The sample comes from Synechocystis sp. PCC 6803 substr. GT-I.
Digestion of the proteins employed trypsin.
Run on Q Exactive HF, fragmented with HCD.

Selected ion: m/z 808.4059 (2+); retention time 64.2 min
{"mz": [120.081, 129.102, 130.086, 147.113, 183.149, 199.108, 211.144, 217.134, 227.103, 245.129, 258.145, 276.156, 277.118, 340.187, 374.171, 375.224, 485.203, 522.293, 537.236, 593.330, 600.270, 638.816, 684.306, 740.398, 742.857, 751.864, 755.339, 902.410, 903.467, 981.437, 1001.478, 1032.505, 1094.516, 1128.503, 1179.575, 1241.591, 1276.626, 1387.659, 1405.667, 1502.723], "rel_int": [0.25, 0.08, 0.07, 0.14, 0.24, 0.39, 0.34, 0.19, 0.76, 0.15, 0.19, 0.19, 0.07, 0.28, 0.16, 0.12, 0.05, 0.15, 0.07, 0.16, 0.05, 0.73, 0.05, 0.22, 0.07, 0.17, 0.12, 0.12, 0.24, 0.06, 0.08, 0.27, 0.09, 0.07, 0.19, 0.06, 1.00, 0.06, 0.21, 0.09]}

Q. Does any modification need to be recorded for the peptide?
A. None.

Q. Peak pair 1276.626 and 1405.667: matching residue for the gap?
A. A difference of 129.041 is observed; it matches glutamate (E), residue mass 129.043.

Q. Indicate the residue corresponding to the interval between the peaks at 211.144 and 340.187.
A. The gap equals 129.043 and corresponds to glutamate (E), which has a residue mass of 129.043.

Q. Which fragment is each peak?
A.
1276.626 → y10+
227.103 → PE internal
638.816 → y10++
199.108 → PE-CO internal
211.144 → b2+
340.187 → b3+
1032.505 → y8+
120.081 → immonium F
903.467 → y7+
183.149 → a2+
740.398 → y6+
1405.667 → y11+
1179.575 → y9+
276.156 → y2+
258.145 → y2-H2O+
217.134 → PF-CO internal
751.864 → y12++
593.330 → y5+
374.171 → EPF internal
522.293 → y4+
245.129 → PF internal
147.113 → y1+
375.224 → y3+
755.339 → PFEYFA internal
1094.516 → b9+
1502.723 → y12+
129.102 → y1-H2O+
130.086 → y1-NH3+
537.236 → PFEY internal
742.857 → y12-H2O++
277.118 → FE internal
1387.659 → y11-H2O+
1241.591 → b10+
600.270 → PEPFE internal
684.306 → PFEYF internal

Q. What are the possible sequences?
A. IPEPFEYFAFVEK
Estimated probability: 0.99
Other contenders: nothing close